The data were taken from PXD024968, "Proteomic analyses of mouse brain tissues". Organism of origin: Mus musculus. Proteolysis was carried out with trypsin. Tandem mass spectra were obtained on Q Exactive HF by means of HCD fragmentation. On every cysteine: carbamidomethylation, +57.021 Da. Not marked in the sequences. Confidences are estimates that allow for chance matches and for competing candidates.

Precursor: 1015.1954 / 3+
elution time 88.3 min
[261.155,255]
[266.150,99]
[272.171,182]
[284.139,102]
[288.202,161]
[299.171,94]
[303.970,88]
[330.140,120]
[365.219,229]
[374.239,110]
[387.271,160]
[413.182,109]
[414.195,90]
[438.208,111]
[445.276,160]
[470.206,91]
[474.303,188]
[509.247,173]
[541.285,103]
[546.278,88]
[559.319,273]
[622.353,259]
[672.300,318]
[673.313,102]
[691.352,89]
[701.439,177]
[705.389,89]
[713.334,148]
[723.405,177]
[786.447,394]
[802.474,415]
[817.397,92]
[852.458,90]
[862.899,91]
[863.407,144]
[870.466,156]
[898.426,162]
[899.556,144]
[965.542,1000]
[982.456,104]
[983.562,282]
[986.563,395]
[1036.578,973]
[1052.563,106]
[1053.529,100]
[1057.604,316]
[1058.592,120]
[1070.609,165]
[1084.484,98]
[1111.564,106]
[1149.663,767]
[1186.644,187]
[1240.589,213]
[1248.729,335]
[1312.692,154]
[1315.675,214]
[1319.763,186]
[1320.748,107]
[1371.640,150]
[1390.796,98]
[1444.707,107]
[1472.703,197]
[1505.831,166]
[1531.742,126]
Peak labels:
- internal PW, 284.139
- y_2, 288.202
- internal NAL, 299.171
- y_3, 387.271
- internal PWE, 413.182
- internal NALD, 414.195
- b_5, 438.208
- internal PWEG, 470.206
- y_4, 474.303
- b_6, 509.247
- b_7, 672.300
- y_6, 701.439
- b_14²⁺, 713.334
- y_7, 802.474
- b_17²⁺, 862.899
- b_17²⁺ M+1, 863.407
- b_18²⁺, 898.426
- y_8, 965.542
- y_9, 1036.578
- b_10, 1084.484
- y_10, 1149.663
- y_22²⁺, 1186.644
- b_12, 1240.589
- y_11, 1248.729
- y_12, 1319.763
- y_13, 1390.796
- y_14, 1505.831
First choice: ASHAAAYPWEGVNALDAAVLAYTNLSVLR
Est. probability: 99%
Mass error: +2.6 ppm
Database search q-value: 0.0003
Species: Mus musculus
Precursor neutral mass: 3042.564 Da
Stretches of unproven order: A1-A5, P8-E10, G11-V12, N13-A14, N24-L25, L28-R29